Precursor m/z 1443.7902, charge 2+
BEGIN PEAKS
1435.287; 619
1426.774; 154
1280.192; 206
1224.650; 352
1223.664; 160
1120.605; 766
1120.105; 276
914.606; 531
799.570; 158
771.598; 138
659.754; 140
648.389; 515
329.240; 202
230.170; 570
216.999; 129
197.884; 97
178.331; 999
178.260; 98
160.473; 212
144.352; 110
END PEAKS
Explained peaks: 230.170 is whole tag | 329.240 is b1 | 648.389 is y5 | 771.598 is a3 | 799.570 is b3 | 914.606 is b4 | 1120.105 is b16(2+) | 1224.650 is y10 | 1435.287 is prec-17(2+)
What it could be:
* [+229.1629]-VIK[+229.1629]DFMIQGGDFTRGDGTGGK[+229.1629] (0.90)
Formula: C119[13C]12H211N30[15N]3O37S; Monoisotopic mass: 2885.5678 Da; Mass error: -0.7 ppm; Backbone bonds with an ion: 5 of 20; From protein: Peptidyl-prolyl cis-trans isomerase B (PPIB, P23284); Residues: 96-116; Measured neutral mass: 2885.566 Da; Order not fixed by the main ion series: I2-K3, F5-D11, F12-D16, G17-K21

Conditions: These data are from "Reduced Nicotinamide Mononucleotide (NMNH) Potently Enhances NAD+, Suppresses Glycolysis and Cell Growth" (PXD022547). Species of origin: Homo sapiens. Experimental condition: material: cultured cells. For digestion, trypsin was used. Fragmentation: HCD; instrument: Orbitrap Fusion Lumos.